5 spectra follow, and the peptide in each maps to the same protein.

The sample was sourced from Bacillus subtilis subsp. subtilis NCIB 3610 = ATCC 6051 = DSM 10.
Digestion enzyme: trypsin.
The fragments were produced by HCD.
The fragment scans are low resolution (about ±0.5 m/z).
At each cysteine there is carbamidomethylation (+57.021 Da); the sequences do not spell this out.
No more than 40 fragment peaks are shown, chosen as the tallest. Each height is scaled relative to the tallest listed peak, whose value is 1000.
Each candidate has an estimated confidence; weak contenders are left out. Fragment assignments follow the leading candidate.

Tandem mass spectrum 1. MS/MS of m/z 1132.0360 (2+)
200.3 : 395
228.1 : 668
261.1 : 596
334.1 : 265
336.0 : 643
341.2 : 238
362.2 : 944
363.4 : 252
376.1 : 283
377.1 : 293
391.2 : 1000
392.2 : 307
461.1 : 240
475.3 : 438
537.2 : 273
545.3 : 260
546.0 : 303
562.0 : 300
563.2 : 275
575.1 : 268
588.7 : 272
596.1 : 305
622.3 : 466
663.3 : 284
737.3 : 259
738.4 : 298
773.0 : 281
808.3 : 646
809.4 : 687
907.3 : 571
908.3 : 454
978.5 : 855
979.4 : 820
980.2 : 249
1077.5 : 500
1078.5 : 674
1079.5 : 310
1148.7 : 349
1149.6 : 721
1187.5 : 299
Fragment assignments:
- 391.2: b3
- 362.2: y3
- 978.5: y9
- 228.1: b2
- 808.3: y7
- 261.1: y2
- 907.3: y8
- 1077.5: y10
- 622.3: y5
- 475.3: y4
- 1148.7: y11
- 392.2: b3 isotope
- 575.1: y11^2+
- 545.3: b5-H2O
- 737.3: y6
- 363.4: y3 isotope
Proposed sequence: NLYGDMEEYAVAVADFLTNK
Confidence: 0.99

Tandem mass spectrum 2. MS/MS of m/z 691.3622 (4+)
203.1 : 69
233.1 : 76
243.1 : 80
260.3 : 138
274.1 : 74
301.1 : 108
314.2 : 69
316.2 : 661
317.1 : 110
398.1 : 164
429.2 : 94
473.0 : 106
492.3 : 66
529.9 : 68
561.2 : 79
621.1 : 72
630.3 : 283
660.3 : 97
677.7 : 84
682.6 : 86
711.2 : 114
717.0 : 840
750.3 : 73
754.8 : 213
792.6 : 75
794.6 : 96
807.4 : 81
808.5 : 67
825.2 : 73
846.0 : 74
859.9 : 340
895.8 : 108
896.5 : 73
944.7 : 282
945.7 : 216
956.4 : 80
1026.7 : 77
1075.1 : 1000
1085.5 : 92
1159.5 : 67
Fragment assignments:
- 717.0: y17^3+
- 859.9: y21^3+
- 630.3: y15^3+
- 944.7: y7 or y15^2+
- 754.8: y18^3+
- 260.3: y2
- 473.0: y7^2+
- 794.6: y13^2+
- 807.4: y6
- 274.1: b3
Proposed sequence: SVSDLIPYHYVTTDINHWYVVIK
Confidence: 0.99

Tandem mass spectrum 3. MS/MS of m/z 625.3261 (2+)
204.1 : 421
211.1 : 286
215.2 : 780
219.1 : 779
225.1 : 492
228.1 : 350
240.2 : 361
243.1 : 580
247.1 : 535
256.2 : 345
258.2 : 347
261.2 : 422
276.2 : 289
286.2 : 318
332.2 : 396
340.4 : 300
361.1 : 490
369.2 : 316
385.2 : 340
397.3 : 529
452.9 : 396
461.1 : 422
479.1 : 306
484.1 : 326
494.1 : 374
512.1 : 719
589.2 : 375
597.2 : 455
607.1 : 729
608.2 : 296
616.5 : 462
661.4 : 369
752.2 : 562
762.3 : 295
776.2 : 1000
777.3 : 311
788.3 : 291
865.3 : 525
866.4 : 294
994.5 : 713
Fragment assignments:
- 994.5: y8
- 752.2: y6
- 865.3: y7
- 616.5: precursor-H2O^2+
- 461.1: y4
- 332.2: y3
- 589.2: y5
- 661.4: b6
- 228.1: a3
- 256.2: b3
- 385.2: b4
- 866.4: y7 isotope
Proposed sequence: AALELYQEGQK
Confidence: 0.99

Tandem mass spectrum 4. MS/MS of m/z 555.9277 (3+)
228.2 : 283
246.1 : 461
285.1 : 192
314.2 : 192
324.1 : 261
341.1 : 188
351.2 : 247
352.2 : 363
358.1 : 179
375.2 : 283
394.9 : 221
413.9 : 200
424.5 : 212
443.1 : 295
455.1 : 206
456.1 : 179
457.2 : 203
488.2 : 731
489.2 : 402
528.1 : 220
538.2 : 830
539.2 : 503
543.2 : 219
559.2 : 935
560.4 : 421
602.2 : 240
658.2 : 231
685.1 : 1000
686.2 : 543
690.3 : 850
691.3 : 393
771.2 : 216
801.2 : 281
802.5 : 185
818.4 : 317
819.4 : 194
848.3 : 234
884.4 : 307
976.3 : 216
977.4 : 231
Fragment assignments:
- 685.1: b6
- 559.2: y5
- 690.3: y6
- 538.2: b5
- 488.2: y4
- 686.2: b6 isotope
- 246.1: y2
- 691.3: y6 isotope
- 818.4: y7
- 375.2: y3
- 228.2: y2-H2O
- 324.1: b3
- 848.3: b7
- 976.3: b8
- 424.5: b7^2+
- 819.4: y7 isotope
- 358.1: y3-NH3
Proposed sequence: HDAVDFYQMAIEAR
Confidence: 0.99

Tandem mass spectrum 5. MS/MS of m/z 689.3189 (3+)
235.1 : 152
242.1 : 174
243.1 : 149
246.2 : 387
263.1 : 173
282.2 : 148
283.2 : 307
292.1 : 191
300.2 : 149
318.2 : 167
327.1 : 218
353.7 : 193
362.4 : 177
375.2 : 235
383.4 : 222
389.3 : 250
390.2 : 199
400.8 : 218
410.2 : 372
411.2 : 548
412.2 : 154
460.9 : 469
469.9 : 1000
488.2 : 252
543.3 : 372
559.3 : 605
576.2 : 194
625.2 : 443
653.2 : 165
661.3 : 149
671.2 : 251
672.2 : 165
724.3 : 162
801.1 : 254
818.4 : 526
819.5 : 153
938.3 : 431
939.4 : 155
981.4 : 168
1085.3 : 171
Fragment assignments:
- 469.9: b8^2+
- 559.3: y5
- 818.4: y7
- 625.2: b10^2+ or a5
- 938.3: b8
- 246.2: y2
- 543.3: b9^2+
- 410.2: y7^2+
- 488.2: y4
- 375.2: y3
- 327.1: b5^2+
- 362.4: b9^3+ or b6^2+
- 1085.3: b9
- 981.4: y8
- 653.2: b5
- 724.3: b6
- 939.4: b8 isotope
- 819.5: y7 isotope
Proposed sequence: EDRHDAVDFYQMAIEAR
Confidence: 0.99

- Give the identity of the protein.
  Rap phosphatase (rapP, R9RWQ9).

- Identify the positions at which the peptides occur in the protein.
  SVSDLIPYHYVTTDINHWYVVIK (2-24), AALELYQEGQK (288-298), NLYGDMEEYAVAVADFLTNK (338-357), EDRHDAVDFYQMAIEAR (358-374), HDAVDFYQMAIEAR (361-374).

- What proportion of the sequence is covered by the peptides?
  71 of its 387 residues (18%).